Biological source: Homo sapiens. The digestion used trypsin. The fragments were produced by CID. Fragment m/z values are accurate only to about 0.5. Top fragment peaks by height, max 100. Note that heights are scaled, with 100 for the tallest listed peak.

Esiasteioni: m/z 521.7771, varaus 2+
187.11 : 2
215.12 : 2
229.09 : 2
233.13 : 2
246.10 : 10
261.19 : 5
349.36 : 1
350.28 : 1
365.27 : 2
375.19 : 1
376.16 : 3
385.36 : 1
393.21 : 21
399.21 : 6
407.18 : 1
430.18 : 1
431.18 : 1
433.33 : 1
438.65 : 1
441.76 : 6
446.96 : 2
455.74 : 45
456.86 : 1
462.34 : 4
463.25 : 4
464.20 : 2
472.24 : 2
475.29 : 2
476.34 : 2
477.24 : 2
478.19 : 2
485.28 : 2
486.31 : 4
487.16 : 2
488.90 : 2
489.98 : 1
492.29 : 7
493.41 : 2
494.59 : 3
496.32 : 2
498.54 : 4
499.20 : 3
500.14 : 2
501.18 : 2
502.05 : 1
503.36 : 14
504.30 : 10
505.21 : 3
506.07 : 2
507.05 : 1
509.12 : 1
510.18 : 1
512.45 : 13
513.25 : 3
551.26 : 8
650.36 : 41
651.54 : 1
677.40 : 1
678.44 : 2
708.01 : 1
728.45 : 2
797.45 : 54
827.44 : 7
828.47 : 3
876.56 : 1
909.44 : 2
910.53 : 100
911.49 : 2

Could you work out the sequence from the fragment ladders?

Precursor: m/z 521.7771; charge: 2+; neutral mass: 1041.540 Da.

Reading from the C-terminal end, the y series starts at water plus a proton (19.018):
y2 246.10: +227.08 = maybe A + R, or K/Q + V, or L/I + N; order not shown
y3 393.21: +147.11 = F
y4 492.29: +99.08 = V
Gap between the last y ion and the whole peptide (MH+): 550.26 = a gap of unknown composition

The b ions, taken from the N-terminus, build up from a proton (1.007):
b ion 365.27: +364.26 = a gap of unknown composition
b ion 551.26: +185.99 = W
b ion 650.36: +99.10 = V
b ion 797.45: +147.09 = F
b ion 910.53: +113.08 = L/I
Delta (MH+ - H2O - last b): 114.01 = N

From these steps alone: [364.26 Da]WVFLN. L = Leu or Ile.

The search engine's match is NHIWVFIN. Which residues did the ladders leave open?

364.26 Da is NHI, whose residues add up to 364.186.
Peptide mass: 1041.540 Da (calculated).

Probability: 99%
Assigned peaks:
246.10 → y2
393.21 → y3
492.29 → y4
365.27 → b3
551.26 → b4
650.36 → b5
797.45 → b6
910.53 → b7
455.74 → b7++
229.09 → y2-NH3
376.16 → y3-NH3
512.45 → p-H2O++
493.41 → y4 isotope
651.54 → b5 isotope